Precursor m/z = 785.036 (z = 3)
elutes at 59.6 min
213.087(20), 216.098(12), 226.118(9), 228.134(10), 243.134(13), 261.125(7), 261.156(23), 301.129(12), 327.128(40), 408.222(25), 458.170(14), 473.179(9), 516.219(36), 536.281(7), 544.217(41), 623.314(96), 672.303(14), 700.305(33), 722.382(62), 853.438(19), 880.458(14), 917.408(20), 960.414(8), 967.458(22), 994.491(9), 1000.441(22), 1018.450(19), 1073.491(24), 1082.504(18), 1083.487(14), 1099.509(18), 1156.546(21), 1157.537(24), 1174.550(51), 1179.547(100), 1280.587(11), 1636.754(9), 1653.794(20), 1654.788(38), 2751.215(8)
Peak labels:
internal PD 213.087
internal SQ 216.098
b3 228.134
internal PY 261.125
y2 261.156
internal YH 301.129
internal PDN 327.128
y3 408.222
internal PDNM 458.170
internal GDYH 473.179
y4 536.281
y5 623.314
b7 700.305
y6 722.382
b9 960.414
y8 967.458
b10 1073.491
y9 1082.504
b11-18 1156.546
b11 1174.550
y10 1179.547
y11 1280.587
y14-17 1636.754
y14 1653.794
y14+i 1654.788
Ranked matches: {"GVAGDYHPYLTPDNMVSQFNK": 0.99}
Share of listed intensity explained: 71%; Backbone bonds with an ion: 12 of 20; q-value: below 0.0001; Organism: Sordaria macrospora; Precursor neutral mass: 2352.086 Da

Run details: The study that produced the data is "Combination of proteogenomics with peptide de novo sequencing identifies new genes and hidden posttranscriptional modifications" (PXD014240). Sampled organism(s): Sordaria macrospora. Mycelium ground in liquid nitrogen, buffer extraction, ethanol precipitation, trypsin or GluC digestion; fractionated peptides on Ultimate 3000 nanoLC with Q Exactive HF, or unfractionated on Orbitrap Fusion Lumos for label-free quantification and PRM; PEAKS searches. The sample: strain: R19027 (wild type); genotype: wild type; genome: PRJNA391581; material: mycelium; time: 7 days; medium: BMM liquid medium; method: trypsin digestion, pH 8. Peptides were produced with trypsin as the protease.